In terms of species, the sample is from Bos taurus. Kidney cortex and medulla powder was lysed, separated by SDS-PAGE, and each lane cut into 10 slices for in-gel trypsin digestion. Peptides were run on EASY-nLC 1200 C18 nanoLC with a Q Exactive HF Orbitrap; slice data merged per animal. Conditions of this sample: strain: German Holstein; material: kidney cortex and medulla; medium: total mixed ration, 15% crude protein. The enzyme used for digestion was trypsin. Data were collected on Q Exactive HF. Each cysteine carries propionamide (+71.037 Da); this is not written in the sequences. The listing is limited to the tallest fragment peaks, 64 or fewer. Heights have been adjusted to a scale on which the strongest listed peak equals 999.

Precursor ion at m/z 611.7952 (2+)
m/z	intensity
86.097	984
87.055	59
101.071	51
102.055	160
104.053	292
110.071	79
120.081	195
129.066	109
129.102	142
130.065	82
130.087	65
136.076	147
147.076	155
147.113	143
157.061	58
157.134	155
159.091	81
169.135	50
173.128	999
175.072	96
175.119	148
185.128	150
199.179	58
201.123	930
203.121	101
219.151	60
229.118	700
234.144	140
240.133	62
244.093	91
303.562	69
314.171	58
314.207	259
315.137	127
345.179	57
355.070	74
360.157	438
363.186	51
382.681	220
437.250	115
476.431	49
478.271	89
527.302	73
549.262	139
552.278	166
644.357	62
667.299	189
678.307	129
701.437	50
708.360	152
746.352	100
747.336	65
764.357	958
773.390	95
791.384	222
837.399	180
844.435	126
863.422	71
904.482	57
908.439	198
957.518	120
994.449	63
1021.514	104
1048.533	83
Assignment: DLMVPN(+0.98)DVYR, 0.99
Elemental formula: C53H83N13O18S
Calculated monoisotopic mass: 1221.5700 Da
Explained intensity: 48%
Bonds covered: 7 of 9
Source protein: Aminopeptidase (ANPEP, F1MN84)
Measured neutral mass: 1221.576 Da
Peak identities:
86.097 immonium L/I
104.053 immonium M
136.076 immonium Y
175.119 y1
201.123 a2
229.118 b2
360.157 b3
382.681 y6²⁺
437.250 y3
552.278 y4
667.299 y5
746.352 y6-H2O
747.336 y6-NH3
764.357 y6
863.422 y7